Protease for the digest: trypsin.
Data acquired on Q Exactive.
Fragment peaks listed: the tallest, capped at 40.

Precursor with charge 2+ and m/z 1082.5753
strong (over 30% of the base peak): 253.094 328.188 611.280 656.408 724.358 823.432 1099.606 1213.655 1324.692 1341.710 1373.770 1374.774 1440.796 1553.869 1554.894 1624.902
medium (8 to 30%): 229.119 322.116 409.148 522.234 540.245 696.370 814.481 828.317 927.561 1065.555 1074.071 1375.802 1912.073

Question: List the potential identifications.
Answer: DHSSLALVQNGDISAPSAILR
Est. probability: 0.99
Other candidates: none in contention

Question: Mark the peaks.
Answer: internal DI = 229.119; b2 = 253.094; b3-H2O = 322.116; b4-H2O = 409.148; b5-H2O = 522.234; b5 = 540.245; b6 = 611.280; y6 = 656.408; a7 = 696.370; b7 = 724.358; y8 = 814.481; b8 = 823.432; y9 = 927.561; b10 = 1065.555; prec-NH3++ = 1074.071; y11 = 1099.606; y12 = 1213.655; y13-NH3 = 1324.692; y13 = 1341.710; y14 = 1440.796; y15 = 1553.869; y15 iso1 = 1554.894; y16 = 1624.902; y19 = 1912.073

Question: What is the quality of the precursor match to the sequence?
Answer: Calculated m/z 1082.5715 implies an error of +3.5 ppm.

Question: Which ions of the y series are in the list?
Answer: y6, y8, y9, y11, y12, y13, y14, y15, y16 and y19.

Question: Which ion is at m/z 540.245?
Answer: m/z 540.245 is assigned as b5, that is, the first 5 residues (DHSSL), charge 1+.

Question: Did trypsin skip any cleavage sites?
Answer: None present.